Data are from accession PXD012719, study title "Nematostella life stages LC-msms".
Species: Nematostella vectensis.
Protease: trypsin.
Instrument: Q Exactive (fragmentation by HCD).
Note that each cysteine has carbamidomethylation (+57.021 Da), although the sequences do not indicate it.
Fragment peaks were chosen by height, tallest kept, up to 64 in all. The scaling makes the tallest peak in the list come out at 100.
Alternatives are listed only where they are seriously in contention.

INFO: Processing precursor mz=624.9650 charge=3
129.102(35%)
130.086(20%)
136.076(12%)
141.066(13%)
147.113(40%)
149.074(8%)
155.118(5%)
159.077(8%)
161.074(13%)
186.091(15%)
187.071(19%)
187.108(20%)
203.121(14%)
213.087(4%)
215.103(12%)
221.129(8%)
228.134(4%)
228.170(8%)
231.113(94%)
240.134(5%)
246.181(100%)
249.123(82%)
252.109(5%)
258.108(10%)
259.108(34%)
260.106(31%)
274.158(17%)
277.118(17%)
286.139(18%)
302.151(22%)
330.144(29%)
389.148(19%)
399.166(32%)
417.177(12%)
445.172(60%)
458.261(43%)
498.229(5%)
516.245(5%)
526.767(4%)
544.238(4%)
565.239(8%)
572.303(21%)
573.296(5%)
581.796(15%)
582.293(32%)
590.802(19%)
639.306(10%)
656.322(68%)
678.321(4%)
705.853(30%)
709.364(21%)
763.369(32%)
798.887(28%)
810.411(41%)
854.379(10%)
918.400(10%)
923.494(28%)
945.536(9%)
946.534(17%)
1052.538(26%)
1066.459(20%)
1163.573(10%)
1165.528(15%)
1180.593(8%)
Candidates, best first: {"EFADVMQEITHNPDVK": "near certain"}
Modifications: none
Molecular formula: C81H125N21O28S
Precursor error: +0.4 ppm
Share of listed intensity explained: 73%
Cleavages seen: 13 of 15
Observed mass: 1871.873 Da
Residues whose order the peaks leave open: E1-F2, P13-D14
Peak assignments:
246.181,y2
249.123,a2
656.322,y11++
445.172,b4-H2O
458.261,y4
810.411,y7
147.113,y1
129.102,y1-H2O
259.108,b2-H2O
582.293,y10-NH3++
763.369,y13++
260.106,int(MQ)
705.853,y12++
330.144,b3-H2O
923.494,y8
798.887,y14++
1052.538,y9
572.303,y5
709.364,y6
187.108,int(DV-CO)
130.086,y1-NH3
590.802,y10++
187.071,int(AD)
389.148,int(MQE)
286.139,int(ADV)
277.118,b2
581.796,y10-H2O++
215.103,int(DV)
417.177,int(ADVM)
258.108,int(QE)
1163.573,y10-NH3
1180.593,y10
159.077,int(AD-CO)
228.170,y2-H2O
252.109,int(HN)
526.767,y9++
213.087,int(PD)
544.238,b5-H2O